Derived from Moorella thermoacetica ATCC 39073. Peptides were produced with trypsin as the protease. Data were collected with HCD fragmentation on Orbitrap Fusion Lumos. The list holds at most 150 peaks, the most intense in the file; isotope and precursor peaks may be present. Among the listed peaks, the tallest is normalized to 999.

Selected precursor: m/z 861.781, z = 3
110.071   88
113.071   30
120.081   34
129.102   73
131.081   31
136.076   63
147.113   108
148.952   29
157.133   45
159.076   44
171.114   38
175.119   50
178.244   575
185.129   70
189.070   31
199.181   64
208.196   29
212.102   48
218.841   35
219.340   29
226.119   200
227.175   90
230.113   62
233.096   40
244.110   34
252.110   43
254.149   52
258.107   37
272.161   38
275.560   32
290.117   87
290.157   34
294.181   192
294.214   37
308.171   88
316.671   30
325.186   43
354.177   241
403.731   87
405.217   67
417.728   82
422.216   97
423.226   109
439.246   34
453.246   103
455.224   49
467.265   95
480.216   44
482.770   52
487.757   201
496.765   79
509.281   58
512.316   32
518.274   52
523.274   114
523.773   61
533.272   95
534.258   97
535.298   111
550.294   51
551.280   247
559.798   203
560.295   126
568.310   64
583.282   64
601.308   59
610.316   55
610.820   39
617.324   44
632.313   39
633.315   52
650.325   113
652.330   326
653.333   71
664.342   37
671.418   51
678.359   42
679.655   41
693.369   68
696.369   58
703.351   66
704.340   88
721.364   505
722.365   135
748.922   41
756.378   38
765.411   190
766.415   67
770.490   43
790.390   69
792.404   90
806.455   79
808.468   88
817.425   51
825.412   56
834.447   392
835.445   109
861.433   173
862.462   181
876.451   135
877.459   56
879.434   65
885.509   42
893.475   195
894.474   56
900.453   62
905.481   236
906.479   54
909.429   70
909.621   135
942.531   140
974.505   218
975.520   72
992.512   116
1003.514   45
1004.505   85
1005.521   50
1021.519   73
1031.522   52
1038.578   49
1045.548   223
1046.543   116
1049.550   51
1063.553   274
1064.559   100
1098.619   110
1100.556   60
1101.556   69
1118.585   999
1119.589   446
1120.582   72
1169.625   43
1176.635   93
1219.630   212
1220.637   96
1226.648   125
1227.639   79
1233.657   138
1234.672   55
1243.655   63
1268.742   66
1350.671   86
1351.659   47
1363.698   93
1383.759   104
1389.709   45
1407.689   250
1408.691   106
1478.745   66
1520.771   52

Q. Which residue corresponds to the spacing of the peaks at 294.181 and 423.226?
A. Gap 129.045: glutamate (E), residue mass 129.043.

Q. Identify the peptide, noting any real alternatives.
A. GLHNLDAIASALGMTPQQLTQEFK
Estimated confidence: firm, 99%
Runners-up: nothing close

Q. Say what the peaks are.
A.
110.071: H immonium
120.081: F immonium
129.102: y1-H2O
147.113: y1
157.133: internal AI-CO
171.114: b2
185.129: internal AI
189.070: internal GM
212.102: internal TQ-H2O
226.119: internal PQ
230.113: internal TQ
233.096: internal MT
252.110: internal HN
254.149: internal IAS-H2O
258.107: internal QE
272.161: internal IAS
290.117: internal GMT
290.157: b3-H2O
294.181: y2
308.171: b3
354.177: internal PQQ
405.217: y3-H2O
417.728: b8 2+
422.216: b4
423.226: y3
453.246: b9 2+
455.224: internal TPQQ
487.757: b10-H2O 2+
496.765: b10 2+
518.274: b5-NH3
523.274: b11-H2O 2+
523.773: b11-H2O 2+ isotope
533.272: y4-H2O
534.258: y4-NH3
535.298: b5
551.280: y4
559.798: y9 2+
560.295: y9 2+ isotope
568.310: internal PQQLT
601.308: y10-H2O 2+
610.316: y10 2+
610.820: y10 2+ isotope
617.324: b13 2+
632.313: b6-H2O
650.325: b6
652.330: y5
653.333: y5 isotope
693.369: a7
696.369: internal PQQLTQ
703.351: b7-H2O
704.340: y12 2+
721.364: b7
722.365: b7 isotope
765.411: y6
766.415: y6 isotope
806.455: a8
817.425: b8-NH3
834.447: b8
835.445: b8 isotope
876.451: y7-NH3
877.459: y7-NH3 isotope
893.475: y7
894.474: y7 isotope
905.481: b9
906.479: b9 isotope
974.505: b10-H2O
992.512: b10
1003.514: y8-H2O
1004.505: y8-NH3
1021.519: y8
1045.548: b11-H2O
1046.543: b11-H2O isotope
1063.553: b11
1064.559: b11 isotope
1100.556: y9-H2O
1101.556: y9-NH3
1118.585: y9
1119.589: y9 isotope
1176.635: b12
1219.630: y10
1220.637: y10 isotope
1233.657: b13
1350.671: y11
1407.689: y12
1408.691: y12 isotope
1520.771: y13
Likely interfering peptide: ASSSYGLTPELDHGMMVPLYFLR, 3+, precursor 862.09. Ions: b2 159.076, y1 175.119, y6 808.468, y8 1038.578, y9 1169.625, y10 1226.648, y11 1363.698